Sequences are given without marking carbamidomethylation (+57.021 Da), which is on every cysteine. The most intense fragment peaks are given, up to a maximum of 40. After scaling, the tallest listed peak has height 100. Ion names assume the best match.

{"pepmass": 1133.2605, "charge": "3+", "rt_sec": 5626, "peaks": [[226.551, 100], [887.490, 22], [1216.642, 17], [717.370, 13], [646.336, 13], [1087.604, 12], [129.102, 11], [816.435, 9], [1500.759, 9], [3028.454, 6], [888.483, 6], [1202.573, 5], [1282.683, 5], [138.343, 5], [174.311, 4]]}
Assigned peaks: 646.336 -> y5 | 717.370 -> y6 +A | 816.435 -> y7 +V | 887.490 -> y8 +A | 1087.604 -> y10 +TV | 1216.642 -> y11 +E | 1500.759 -> y14 +ANV | 1282.683 -> b25-H2O 2+
Suggested sequence: LKPPFPADVGLFGCPTTVANVETVAVAPTICR, low, 60%
Neutral mass: 3396.760 Da

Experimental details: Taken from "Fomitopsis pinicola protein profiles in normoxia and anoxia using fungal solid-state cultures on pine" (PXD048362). Taxonomy: Fomitopsis pinicola. Protease used: trypsin. Data acquired on Orbitrap Exploris 480.